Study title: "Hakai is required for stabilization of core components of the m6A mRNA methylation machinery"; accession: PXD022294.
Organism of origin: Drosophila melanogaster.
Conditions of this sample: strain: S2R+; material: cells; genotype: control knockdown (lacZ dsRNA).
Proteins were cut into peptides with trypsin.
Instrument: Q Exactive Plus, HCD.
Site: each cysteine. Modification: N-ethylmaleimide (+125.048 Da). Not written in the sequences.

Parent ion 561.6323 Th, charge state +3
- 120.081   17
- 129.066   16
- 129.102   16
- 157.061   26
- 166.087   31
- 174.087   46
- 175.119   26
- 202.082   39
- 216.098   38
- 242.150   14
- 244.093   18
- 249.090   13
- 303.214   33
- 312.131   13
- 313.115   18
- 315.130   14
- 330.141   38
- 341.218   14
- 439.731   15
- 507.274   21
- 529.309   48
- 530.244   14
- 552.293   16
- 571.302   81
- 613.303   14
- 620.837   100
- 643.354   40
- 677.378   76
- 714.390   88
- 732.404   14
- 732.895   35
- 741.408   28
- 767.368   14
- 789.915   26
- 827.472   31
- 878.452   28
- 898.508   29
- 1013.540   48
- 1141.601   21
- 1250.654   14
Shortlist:
- NSQLVQDAIANPEKR [99%]
Modifications: none; Molecular formula: C70H119N23O25; Error: +0.2 ppm; Matched intensity: 80%; Cleavages seen: 12 of 14; Observed mass: 1681.875 Da
Peak annotations: a2 (174.087), y1 (175.119), b2 (202.082), internal SQ (216.098), internal QL (242.150), internal QD (244.093), y2 (303.214), b3-H2O (312.131), b3-NH3 (313.115), internal QDA (315.130), b3 (330.141), internal QLV (341.218), y9++ (507.274), y4 (529.309), y10++ (571.302), y11++ (620.837), y5 (643.354), y12++ (677.378), y6 (714.390), y13-H2O++ (732.404), y13-NH3++ (732.895), y13++ (741.408), b7-H2O (767.368), y7 (827.472), y8 (898.508), y9 (1013.540), y10 (1141.601)